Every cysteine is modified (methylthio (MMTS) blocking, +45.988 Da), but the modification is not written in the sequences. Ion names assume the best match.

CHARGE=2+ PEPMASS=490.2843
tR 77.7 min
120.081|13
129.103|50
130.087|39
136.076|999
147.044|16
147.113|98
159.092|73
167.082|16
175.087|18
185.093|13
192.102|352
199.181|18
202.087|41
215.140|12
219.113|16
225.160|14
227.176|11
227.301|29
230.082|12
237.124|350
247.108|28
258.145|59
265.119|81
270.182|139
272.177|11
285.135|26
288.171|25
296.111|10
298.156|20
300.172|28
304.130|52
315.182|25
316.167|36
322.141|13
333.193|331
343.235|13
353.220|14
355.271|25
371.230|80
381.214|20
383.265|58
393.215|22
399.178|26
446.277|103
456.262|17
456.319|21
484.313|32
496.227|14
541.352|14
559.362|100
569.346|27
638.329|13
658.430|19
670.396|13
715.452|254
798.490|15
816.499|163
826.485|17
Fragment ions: imm(Y) (136.076), a2 (237.124), y2 (333.193), y6 (715.452), y7 (816.499), internal GVL (270.182), y3 (446.277), y4 (559.362), y1 (147.113), b2 (265.119), internal TGVL (371.230), imm(W) (159.092), internal TGV (258.145), internal GVLI (383.265), b3-H2O (304.130), y1-H2O (129.103), y1-NH3 (130.087), y2-NH3 (316.167), b2-H2O (247.108), internal IW (300.172), y2-H2O (315.182), y5 (658.430), internal LI-CO (199.181), y7-H2O (798.490), y4-H2O (541.352), b3 (322.141), internal LI (227.176), internal IW-CO (272.177)
Match: YTGVLIWK (confidence 99%)
PTMs: none; Intensity explained: 78%; Bonds covered: 7 of 7; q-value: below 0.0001; Measured neutral mass: 978.554 Da

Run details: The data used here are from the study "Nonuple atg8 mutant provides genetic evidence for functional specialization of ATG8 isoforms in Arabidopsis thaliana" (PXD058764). The biological source of the sample is Arabidopsis thaliana. Sample conditions: strain: Col-0; material: seedlings, 7-day-old; extract: streptavidin pull-down of biotinylated proteins, on-bead trypsin digest. Protease for the digest: trypsin. The peptide ions were fragmented by HCD; the mass spectrometer was Orbitrap Exploris 480.